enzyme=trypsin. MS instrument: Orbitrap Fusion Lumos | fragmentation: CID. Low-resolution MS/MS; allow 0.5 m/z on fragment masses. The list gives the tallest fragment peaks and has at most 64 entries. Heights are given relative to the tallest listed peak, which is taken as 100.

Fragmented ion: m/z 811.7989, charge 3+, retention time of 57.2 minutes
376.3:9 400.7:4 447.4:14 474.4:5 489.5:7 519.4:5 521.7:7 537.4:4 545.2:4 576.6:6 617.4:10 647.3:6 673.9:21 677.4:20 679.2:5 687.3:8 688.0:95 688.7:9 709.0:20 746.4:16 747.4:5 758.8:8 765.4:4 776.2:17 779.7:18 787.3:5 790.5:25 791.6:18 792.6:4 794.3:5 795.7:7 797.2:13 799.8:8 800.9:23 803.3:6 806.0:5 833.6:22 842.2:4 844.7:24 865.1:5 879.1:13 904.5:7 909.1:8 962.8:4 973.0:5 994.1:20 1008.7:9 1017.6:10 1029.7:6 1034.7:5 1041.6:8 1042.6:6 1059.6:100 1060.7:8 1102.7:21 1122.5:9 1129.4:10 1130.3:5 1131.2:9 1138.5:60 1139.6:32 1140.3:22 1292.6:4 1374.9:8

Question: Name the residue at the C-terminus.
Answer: Lysine, K.

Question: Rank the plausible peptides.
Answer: [TMT6plex]-STAQEGTLK[TMT6plex]PEGVTEAK[TMT6plex] (0.99)

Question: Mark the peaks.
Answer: 1059.6 [y8], 688.0 [b9++], 844.7 [y12++], 800.9 [b11++], 833.6 [y6], 709.0 [y9++], 677.4 [y4], 994.1 [b15++], 746.4 [b5], 447.4 [y2], 879.1 [b13++], 617.4 [b4], 1017.6 [b8], 376.3 [y1], 1008.7 [y15++], 1374.9 [b9], 1060.7 [y8 isotope], 909.1 [y13++], 1041.6 [y8-H2O], 904.5 [b7], 1029.7 [b16++], 747.4 [b5 isotope], 973.0 [y14++]

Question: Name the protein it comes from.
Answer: Peroxisome proliferator-activated receptor gamma coactivator-related protein 1 (PPRC1, Q5VV67), residues 1256 to 1272.

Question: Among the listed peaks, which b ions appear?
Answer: b4, b5, b7, b8, b9, b11, b13, b15 and b16.